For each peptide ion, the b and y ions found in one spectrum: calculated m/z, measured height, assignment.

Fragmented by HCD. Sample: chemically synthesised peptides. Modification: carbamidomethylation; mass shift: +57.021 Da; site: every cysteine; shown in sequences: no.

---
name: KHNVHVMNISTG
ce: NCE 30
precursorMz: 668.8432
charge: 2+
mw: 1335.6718
mz: [177.087, 264.119, 266.161, 358.204, 377.203, 380.204, 423.724, 479.272, 480.745, 491.246, 537.287, 580.803, 604.796, 616.331, 631.327, 715.400, 846.440, 858.414, 960.483, 1071.525, 1073.567, 1160.599, 1208.584]
intensity: [260, 140, 120, 90, 40, 40, 100, 120, 1000, 30, 700, 410, 70, 160, 200, 200, 200, 130, 220, 40, 220, 60, 70]
assignment: ["y(2)", "y(3)", "b(2)", "b(6) 2+", "y(4)", "b(3)", "b(7) 2+", "b(4)", "b(8) 2+", "y(5)", "b(9) 2+", "b(10) 2+", "y(11) 2+", "b(5)", "b(11) 2+", "b(6)", "b(7)", "y(8)", "b(8)", "y(10)", "b(9)", "b(10)", "y(11)"]

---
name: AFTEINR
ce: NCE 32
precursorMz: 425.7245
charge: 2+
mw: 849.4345
mz: [175.119, 219.113, 289.162, 320.160, 402.246, 531.289, 632.336, 779.405]
intensity: [110, 140, 90, 20, 340, 290, 1000, 40]
assignment: ["y(1)", "b(2)", "y(2)", "b(3)", "y(3)", "y(4)", "y(5)", "y(6)"]

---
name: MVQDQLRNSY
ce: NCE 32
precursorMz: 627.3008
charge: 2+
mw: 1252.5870
mz: [182.081, 231.116, 269.113, 359.175, 383.156, 474.202, 512.246, 539.257, 602.260, 652.341, 715.344, 780.400, 871.445, 895.427, 985.488, 1023.485, 1072.520, 1122.554]
intensity: [180, 250, 80, 80, 20, 30, 20, 280, 20, 230, 30, 430, 50, 720, 40, 1000, 20, 160]
assignment: ["y(1)", "b(2)", "y(2)", "b(3)", "y(3)", "b(4)", "y(8) 2+", "y(4)", "b(5)", "y(5)", "b(6)", "y(6)", "b(7)", "y(7)", "b(8)", "y(8)", "b(9)", "y(9)"]